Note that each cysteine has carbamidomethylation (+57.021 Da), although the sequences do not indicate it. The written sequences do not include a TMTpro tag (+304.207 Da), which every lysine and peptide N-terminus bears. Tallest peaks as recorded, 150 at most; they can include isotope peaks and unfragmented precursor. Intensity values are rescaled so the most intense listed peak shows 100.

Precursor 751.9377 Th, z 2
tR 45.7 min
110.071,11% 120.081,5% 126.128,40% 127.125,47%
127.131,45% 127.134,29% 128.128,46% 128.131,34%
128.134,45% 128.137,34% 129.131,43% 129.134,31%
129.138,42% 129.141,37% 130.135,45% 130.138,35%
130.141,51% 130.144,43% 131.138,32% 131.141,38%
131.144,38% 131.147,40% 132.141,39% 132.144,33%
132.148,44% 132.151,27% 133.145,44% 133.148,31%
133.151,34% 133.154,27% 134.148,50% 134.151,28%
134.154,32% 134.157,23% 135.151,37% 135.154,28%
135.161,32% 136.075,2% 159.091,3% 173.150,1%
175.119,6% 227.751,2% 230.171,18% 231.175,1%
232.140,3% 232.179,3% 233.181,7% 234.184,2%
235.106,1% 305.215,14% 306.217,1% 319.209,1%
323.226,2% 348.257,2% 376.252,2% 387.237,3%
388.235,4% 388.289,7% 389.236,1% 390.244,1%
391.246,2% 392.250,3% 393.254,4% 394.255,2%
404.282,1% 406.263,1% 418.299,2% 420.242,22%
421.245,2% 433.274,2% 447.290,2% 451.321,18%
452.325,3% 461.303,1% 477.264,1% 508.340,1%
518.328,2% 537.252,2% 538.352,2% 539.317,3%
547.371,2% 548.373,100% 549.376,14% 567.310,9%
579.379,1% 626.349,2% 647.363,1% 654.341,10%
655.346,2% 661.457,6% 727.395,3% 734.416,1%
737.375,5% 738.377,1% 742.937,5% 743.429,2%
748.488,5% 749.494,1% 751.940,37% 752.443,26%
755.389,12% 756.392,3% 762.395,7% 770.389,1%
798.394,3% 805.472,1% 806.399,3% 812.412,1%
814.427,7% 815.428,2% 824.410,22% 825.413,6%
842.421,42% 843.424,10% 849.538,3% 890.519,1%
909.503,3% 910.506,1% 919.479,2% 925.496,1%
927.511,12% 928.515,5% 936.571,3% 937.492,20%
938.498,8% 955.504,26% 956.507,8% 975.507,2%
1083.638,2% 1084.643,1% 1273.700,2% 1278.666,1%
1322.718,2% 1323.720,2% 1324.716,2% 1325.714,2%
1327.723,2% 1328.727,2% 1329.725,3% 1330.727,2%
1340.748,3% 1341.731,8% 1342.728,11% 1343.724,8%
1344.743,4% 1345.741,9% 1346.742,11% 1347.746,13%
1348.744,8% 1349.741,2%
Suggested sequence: DFSTSIPK
Confidence: confident
Calculated mass: 1501.8637 Da
Precursor error: -1.9 ppm
Matched intensity: 88%
Source protein: Interleukin-1 receptor-associated kinase-like 2 (IRAK2, O43187)
Location: 177-184
Protein's organism: Homo sapiens
Precursor neutral mass: 1501.861 Da
Peak assignments: 451.321 y1, 548.373 y2, 661.457 y3, 748.488 y4, 849.538 y5, 936.571 y6, 1083.638 y7, 420.242 b1, 567.310 b2, 654.341 b3, 755.389 b4, 842.421 b5, 955.504 b6, 737.375 b4-H2O, 824.410 b5-H2O, 937.492 b6-H2O, 392.250 a1, 539.317 a2, 626.349 a3, 727.395 a4, 814.427 a5, 927.511 a6, 742.937 precursor-H2O++, 743.429 precursor-NH3++, 751.940 precursor++, 235.106 internal-FS, 120.081 Imm-F, 305.215 intact tag, 126.128 reporter ion, 127.125 reporter ion, 127.131 reporter ion, 127.134 reporter ion, 128.128 reporter ion, 128.131 reporter ion, 128.134 reporter ion, 128.137 reporter ion, 129.131 reporter ion, 129.134 reporter ion, 129.138 reporter ion, 129.141 reporter ion, 130.135 reporter ion, 130.138 reporter ion, 130.141 reporter ion, 130.144 reporter ion, 131.138 reporter ion, 131.141 reporter ion, 131.144 reporter ion, 131.147 reporter ion, 132.141 reporter ion, 132.144 reporter ion, 132.148 reporter ion, 132.151 reporter ion, 133.145 reporter ion, 133.148 reporter ion, 133.151 reporter ion, 133.154 reporter ion, 134.148 reporter ion, 134.151 reporter ion, 134.154 reporter ion, 134.157 reporter ion, 135.151 reporter ion, 135.154 reporter ion, 135.161 reporter ion, 306.217 intact tag isotope, 421.245 b1 isotope, 452.325 y1 isotope, 549.376 y2 isotope, 655.346 b3 isotope, 738.377 b4-H2O isotope, 749.494 y4 isotope, 752.443 precursor++ isotope, 756.392 b4 isotope, 815.428 a5 isotope, 825.413 b5-H2O isotope, 843.424 b5 isotope, 928.515 a6 isotope, 938.498 b6-H2O isotope, 956.507 b6 isotope, 1084.643 y7 isotope

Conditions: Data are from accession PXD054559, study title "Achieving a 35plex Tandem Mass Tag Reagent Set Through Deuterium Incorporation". Material from Homo sapiens was analysed. Conditions of this sample: material: cells. enzyme=trypsin. For these spectra the fragmentation method was HCD.